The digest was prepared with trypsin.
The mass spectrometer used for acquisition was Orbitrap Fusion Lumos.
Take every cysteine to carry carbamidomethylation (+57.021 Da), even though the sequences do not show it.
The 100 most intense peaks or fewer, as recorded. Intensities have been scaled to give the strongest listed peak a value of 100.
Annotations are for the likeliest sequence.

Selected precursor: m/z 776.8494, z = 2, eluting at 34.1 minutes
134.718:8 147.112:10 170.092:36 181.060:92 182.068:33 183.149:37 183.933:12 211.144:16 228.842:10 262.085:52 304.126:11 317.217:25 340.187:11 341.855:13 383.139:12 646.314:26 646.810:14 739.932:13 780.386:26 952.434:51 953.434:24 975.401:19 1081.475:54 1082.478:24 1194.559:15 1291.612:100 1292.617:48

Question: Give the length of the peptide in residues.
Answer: 14 amino acid residues.

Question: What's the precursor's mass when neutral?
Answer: The calculation (m/z − 1.00728) × 2 returns 1551.684 Da.

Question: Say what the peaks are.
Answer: 147.11 [y1]; 183.15 [int PL-CO]; 211.14 [int PL]; 262.09 [b2]; 317.22 [y3]; 340.19 [int PLE]; 646.31 [y12^2]; 646.81 [y12^2 M+1]; 780.39 [y7]; 952.43 [y9]; 953.43 [y9 M+1]; 1081.48 [y10]; 1082.48 [y10 M+1]; 1194.56 [y11]; 1291.61 [y12]; 1292.62 [y12 M+1]

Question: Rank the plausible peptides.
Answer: NM(+15.99)PLEGDSNFDGLK [confident, 99%]

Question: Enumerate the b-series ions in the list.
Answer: b2.

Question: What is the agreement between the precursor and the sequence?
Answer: Against the calculated m/z of 776.8510, the error is -2.1 ppm.

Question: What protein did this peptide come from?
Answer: D-isomer specific 2-hydroxyacid dehydrogenase, NAD-binding (Fjoh_2461, A5FH27), residues 122 to 135.